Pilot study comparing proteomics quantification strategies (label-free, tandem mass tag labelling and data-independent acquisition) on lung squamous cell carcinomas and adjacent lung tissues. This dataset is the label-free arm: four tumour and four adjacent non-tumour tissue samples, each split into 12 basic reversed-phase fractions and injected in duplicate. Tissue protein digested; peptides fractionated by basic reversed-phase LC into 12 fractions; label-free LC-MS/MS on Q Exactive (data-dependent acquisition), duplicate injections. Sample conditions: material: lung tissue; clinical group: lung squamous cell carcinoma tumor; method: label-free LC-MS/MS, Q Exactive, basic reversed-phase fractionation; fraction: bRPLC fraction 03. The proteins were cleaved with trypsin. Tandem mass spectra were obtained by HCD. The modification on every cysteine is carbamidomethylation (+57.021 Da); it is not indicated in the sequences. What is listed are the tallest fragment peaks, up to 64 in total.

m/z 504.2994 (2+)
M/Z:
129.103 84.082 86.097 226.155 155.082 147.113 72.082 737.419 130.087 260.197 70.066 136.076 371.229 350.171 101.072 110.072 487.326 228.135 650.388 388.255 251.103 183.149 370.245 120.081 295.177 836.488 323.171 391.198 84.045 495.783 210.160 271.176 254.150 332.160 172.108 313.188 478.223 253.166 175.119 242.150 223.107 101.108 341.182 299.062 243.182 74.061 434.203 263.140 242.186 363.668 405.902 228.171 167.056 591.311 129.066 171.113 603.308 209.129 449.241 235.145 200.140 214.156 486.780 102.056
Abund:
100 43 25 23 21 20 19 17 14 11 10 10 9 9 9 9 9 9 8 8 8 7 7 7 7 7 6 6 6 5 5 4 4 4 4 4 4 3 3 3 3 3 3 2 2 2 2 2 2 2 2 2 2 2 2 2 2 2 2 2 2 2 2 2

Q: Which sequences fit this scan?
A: (+43.01)-KVSYVQLK (very strong, 99%)

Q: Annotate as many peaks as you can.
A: 129.10 y1-H2O, 84.08 Imm-K-NH3, 86.10 Imm-L/I, 147.11 y1, 72.08 Imm-V, 737.42 y6, 130.09 y1-NH3, 260.20 y2, 136.08 Imm-Y, 371.23 y3-NH3, 350.17 internal-VSY, 101.07 Imm-Q, 487.33 y4, 650.39 y5, 388.26 y3, 370.25 y3-H2O, 836.49 y7, 391.20 internal-YVQ, 84.05 Imm-Q-NH3, 495.78 p-NH3++, 271.18 b2, 254.15 b2-NH3, 332.16 internal-VSY-H2O, 172.11 b1, 253.17 b2-H2O, 101.11 Imm-K, 341.18 b3-NH3, 243.18 a2, 242.19 y2-H2O, 603.31 b5-NH3, 449.24 internal-VSYV

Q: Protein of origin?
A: Desmoplakin (DSP, P15924), residues 2180 to 2187.

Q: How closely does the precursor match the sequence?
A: Since the calculated m/z is 504.2978, the error works out to +3.1 ppm.

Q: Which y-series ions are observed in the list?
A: y1, y2, y3, y4, y5, y6 and y7.

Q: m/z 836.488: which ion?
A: The signal at m/z 836.488 corresponds to y7, namely the last 7 residues (VSYVQLK), charge 1+.